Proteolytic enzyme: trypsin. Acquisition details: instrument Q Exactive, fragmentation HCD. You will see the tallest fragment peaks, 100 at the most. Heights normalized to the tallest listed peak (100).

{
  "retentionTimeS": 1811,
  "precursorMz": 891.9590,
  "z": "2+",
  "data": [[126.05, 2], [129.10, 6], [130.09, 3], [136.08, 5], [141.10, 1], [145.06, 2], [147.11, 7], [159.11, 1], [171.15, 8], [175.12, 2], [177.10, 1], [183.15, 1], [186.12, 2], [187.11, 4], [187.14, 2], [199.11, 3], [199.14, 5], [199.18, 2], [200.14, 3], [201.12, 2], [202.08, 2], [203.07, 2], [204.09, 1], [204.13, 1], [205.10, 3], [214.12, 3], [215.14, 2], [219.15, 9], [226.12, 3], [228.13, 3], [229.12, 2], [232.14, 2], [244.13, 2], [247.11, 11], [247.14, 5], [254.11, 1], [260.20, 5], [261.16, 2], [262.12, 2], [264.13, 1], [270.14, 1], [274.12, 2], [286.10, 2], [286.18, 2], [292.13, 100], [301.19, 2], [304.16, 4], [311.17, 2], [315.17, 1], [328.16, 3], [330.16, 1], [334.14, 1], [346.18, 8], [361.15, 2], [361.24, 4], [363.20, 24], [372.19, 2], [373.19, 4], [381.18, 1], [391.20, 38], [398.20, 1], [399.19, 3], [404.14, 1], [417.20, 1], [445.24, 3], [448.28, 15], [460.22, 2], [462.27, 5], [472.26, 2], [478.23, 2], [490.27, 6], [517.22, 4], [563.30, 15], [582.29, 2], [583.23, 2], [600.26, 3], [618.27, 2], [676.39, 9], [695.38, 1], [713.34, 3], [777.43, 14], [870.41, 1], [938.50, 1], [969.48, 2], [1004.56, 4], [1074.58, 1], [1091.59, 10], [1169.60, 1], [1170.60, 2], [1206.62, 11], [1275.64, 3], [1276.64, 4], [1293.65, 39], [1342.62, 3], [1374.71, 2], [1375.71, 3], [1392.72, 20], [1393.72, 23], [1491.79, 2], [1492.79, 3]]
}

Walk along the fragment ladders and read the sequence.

The precursor sits at m/z 891.9590 with charge 2+, so the neutral mass is 1781.903 Da.

y ladder (C-terminus first), start = water + proton (19.018):
y1 147.11: +128.09 = K
y2 260.20: +113.09 = L/I
y3 361.24: +101.04 = T
y4 448.28: +87.04 = S
y5 563.30: +115.02 = D
y6 676.39: +113.09 = L/I
y7 777.43: +101.04 = T
y9 1004.56: +227.13 = a gap that may be A + R, or L/I + N, or Q + V (this step gives no order)
y10 1091.59: +87.03 = S
y11 1206.62: +115.03 = D
y12 1293.65: +87.03 = S
y13 1392.72: +99.07 = V
y14 1491.79: +99.07 = V
Taking the last y ion from MH+ leaves 291.12 = a gap that may be Q + Y (this step gives no order)

Take a proton (1.007) as the start and read the b series from the N-terminus:
b2 145.06: +144.05 = a gap that may be G + S (this step gives no order)
b3 292.13: +147.07 = F
b4 391.20: +99.07 = V
b5 490.27: +99.07 = V

Reading, N- to C-terminus: (144.05 Da)FVVSDS(227.13 Da)TLDSTLK (unresolved stretches are given as masses). Read L as L or I.

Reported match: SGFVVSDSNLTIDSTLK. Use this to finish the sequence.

144.05: SG, 144.053 by calculation
227.13: NL, 227.127 by calculation
The whole peptide comes to 1781.905 Da, against 1781.903 measured.

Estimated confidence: very high, 99%
Annotated peaks:
129.10,y1-H2O
130.09,y1-NH3
145.06,b2
147.11,y1
159.11,internal VS-CO
171.15,internal VV-CO
177.10,internal GF-CO
187.11,internal VS
187.14,internal LT-CO
199.14,internal VV
200.14,internal NL-CO
201.12,internal ID-CO
202.08,internal SN
203.07,internal SD
205.10,internal GF
215.14,internal LT
219.15,internal FV-CO
228.13,internal NL
229.12,internal ID
247.14,internal FV
260.20,y2
264.13,a3
274.12,b3-H2O
286.18,internal VVS
292.13,b3
304.16,internal GFV
315.17,internal SNL
330.16,internal TID
361.24,y3
363.20,a4
373.19,b4-H2O
391.20,b4
404.14,internal SDSN
417.20,internal TIDS
448.28,y4
462.27,a5
472.26,b5-H2O
490.27,b5
563.30,y5
676.39,y6
777.43,y7
1004.56,y9
1091.59,y10
1206.62,y11
1275.64,y12-H2O
1276.64,y12-H2O iso1
1293.65,y12
1374.71,y13-H2O
1375.71,y13-H2O iso1
1392.72,y13
1393.72,y13 iso1
1491.79,y14
1492.79,y14 iso1